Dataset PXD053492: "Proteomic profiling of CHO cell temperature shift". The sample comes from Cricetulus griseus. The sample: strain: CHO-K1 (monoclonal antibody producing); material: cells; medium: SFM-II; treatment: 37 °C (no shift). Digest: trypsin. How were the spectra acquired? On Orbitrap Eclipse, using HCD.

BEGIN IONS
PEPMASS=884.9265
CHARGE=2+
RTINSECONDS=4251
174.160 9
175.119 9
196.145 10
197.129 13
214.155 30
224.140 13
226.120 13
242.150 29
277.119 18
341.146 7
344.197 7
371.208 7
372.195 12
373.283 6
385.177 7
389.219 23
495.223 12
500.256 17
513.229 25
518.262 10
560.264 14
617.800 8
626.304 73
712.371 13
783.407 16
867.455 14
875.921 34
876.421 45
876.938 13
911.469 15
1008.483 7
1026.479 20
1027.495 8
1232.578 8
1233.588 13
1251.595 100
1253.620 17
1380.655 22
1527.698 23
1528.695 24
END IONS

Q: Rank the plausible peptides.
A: QLFEPQDQASTSYVR (firm)

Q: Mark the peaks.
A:
175.119 y1
214.155 a2
224.140 b2-H2O
226.120 int PQ
242.150 b2
277.119 int FE
341.146 int PQD
371.208 b3-H2O
372.195 b3-NH3
389.219 b3
500.256 b4-H2O
518.262 b4
617.800 y11-NH3 2+
626.304 y11 2+
712.371 y6
783.407 y7
875.921 parent-H2O 2+
876.421 parent-NH3 2+
911.469 y8
1008.483 y9-H2O
1026.479 y9
1233.588 y11-H2O
1251.595 y11
1380.655 y12
1527.698 y13
1528.695 y13 isotope

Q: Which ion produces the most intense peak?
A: m/z 1251.595 corresponds to y11, i.e. the last 11 residues (PQDQASTSYVR), charge 1+.

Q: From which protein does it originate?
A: LOW QUALITY PROTEIN: protein FAM111A isoform X2 (LOC100768019, A0A9J7JIR8), residues 182 to 196 (other genes whose proteins hold it: 2).